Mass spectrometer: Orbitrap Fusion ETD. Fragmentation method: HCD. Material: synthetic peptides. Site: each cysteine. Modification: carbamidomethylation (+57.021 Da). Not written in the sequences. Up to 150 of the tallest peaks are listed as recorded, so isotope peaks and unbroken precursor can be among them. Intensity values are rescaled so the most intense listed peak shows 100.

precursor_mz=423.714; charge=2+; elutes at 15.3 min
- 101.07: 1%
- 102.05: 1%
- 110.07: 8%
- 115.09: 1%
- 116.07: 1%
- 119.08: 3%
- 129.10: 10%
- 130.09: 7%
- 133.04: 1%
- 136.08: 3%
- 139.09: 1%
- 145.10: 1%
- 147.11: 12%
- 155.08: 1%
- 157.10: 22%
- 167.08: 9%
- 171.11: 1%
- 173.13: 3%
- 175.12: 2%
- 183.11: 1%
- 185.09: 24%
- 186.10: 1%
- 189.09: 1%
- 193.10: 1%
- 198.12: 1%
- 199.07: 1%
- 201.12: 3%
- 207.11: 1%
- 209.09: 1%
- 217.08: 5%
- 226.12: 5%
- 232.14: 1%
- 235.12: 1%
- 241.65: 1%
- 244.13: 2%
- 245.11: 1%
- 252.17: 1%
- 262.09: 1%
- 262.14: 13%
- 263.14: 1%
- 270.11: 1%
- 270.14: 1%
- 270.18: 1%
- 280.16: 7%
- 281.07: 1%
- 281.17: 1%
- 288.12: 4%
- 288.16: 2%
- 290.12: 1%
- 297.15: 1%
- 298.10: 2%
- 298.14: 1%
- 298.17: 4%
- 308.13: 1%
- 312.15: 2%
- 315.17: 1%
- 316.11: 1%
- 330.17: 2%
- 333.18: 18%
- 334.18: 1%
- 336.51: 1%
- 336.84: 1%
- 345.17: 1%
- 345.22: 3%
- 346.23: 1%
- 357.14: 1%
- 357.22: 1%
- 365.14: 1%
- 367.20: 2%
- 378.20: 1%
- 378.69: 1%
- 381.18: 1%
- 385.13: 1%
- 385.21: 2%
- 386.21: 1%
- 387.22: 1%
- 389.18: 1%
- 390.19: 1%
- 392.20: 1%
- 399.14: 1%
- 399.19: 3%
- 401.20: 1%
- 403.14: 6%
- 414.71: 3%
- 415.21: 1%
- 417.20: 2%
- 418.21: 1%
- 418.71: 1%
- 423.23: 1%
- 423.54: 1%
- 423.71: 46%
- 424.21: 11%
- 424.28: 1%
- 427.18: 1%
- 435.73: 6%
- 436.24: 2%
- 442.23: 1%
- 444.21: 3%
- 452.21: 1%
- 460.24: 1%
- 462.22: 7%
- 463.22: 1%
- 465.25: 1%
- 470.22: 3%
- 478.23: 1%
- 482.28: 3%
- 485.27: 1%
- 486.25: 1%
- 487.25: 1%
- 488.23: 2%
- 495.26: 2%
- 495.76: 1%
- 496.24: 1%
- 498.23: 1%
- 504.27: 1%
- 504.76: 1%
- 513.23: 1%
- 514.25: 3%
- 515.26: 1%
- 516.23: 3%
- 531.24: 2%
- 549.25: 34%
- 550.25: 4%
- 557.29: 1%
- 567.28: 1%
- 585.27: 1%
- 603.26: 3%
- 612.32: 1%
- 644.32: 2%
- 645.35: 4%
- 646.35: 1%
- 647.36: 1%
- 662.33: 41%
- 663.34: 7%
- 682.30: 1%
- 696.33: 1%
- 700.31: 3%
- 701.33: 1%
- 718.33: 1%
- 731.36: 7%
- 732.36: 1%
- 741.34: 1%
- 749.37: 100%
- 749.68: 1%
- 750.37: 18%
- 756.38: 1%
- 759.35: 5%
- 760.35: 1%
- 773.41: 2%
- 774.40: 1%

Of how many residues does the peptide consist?
It has 8 residues.

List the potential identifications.
1. PSLSEADK, probability 99%

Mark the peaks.
102.05 [imm E], 129.10 [y1-H2O], 130.09 [y1-NH3], 147.11 [y1], 157.10 [a2], 167.08 [b2-H2O], 173.13 [SL-CO internal], 183.11 [SL-H2O internal], 185.09 [b2], 186.10 [b2 isotope], 189.09 [SE-CO internal], 199.07 [SE-H2O internal], 201.12 [SL internal], 217.08 [SE internal], 244.13 [y2-H2O], 245.11 [y2-NH3], 262.14 [y2], 263.14 [y2 isotope], 270.11 [SEA-H2O internal], 270.14 [SLS-H2O internal], 270.18 [a3], 280.16 [b3-H2O], 281.17 [b3-H2O isotope], 288.12 [SEA internal], 288.16 [SLS internal], 298.10 [EAD-H2O internal], 298.17 [b3], 312.15 [LSE-H2O internal], 315.17 [y3-H2O], 316.11 [EAD internal], 330.17 [LSE internal], 333.18 [y3], 334.18 [y3 isotope], 357.22 [a4], 367.20 [b4-H2O], 385.21 [b4], 386.21 [b4 isotope], 401.20 [LSEA internal], 403.14 [SEAD internal], 414.71 [prec-H2O^2+], 415.21 [prec-H2O^2+ isotope], 417.20 [SLSE internal], 423.71 [prec^2+], 424.21 [prec^2+ isotope], 444.21 [y4-H2O], 462.22 [y4], 463.22 [y4 isotope], 486.25 [a5], 496.24 [b5-H2O], 514.25 [b5], 515.26 [b5 isotope], 531.24 [y5-H2O], 549.25 [y5], 550.25 [y5 isotope], 567.28 [b6-H2O], 644.32 [y6-H2O], 662.33 [y6], 663.34 [y6 isotope], 682.30 [b7-H2O], 700.31 [b7], 731.36 [y7-H2O], 732.36 [y7-H2O isotope], 749.37 [y7], 750.37 [y7 isotope]

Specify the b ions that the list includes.
b2, b3, b4, b5 and b7.